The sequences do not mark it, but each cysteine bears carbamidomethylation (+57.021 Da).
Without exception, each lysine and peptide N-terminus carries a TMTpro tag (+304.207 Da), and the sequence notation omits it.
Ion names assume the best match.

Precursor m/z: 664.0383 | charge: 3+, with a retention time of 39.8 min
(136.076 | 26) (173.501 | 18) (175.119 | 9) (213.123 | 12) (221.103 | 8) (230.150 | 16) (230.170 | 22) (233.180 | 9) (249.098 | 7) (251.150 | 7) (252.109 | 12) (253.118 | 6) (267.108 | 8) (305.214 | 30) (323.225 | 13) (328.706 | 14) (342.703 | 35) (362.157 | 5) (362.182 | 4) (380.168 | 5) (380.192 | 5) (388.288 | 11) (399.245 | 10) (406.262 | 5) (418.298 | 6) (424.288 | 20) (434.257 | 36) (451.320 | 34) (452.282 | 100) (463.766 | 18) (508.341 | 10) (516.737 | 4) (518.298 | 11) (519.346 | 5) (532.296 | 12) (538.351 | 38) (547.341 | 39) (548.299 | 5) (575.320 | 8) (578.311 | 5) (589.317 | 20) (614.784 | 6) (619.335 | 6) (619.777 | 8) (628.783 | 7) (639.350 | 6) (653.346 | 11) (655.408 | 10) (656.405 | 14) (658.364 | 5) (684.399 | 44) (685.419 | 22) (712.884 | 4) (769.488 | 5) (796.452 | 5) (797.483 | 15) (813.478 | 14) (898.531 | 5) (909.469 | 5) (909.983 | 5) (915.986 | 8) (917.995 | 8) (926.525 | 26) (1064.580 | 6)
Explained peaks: 451.320 (y1+), 538.351 (y2+), 685.419 (y3+), 813.478 (y4+), 1064.580 (y6+), 434.257 (b1+), 547.341 (b2+), 684.399 (b3+), 342.703 (b3++), 797.483 (b4+), 399.245 (b4++), 926.525 (b5+), 463.766 (b5++), 532.296 (b6++), 589.317 (b7++), 653.346 (b8++), 796.452 (y4-NH3+), 406.262 (a1+), 519.346 (a2+), 656.405 (a3+), 769.488 (a4+), 898.531 (a5+), 658.364 (precursor-NH3+++), 249.098 (int. EH-H2O), 251.150 (int. LH), 252.109 (int. HN), 267.108 (int. EH), 362.182 (int. HLE-H2O), 380.168 (int. HNQ), 380.192 (int. HLE), 305.214 (tag ion)
Proposed peptide: ELHLEHNQFSK 0.99
Formula: C77[13C]14H142N20[15N]4O25
Calculated mass: 1989.0929 Da
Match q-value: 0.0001

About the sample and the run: The biological material was derived from Rattus norvegicus. Conditions of this sample: material: whole brain. Protein digestion was performed with trypsin. Run on Orbitrap Fusion, fragmented with HCD.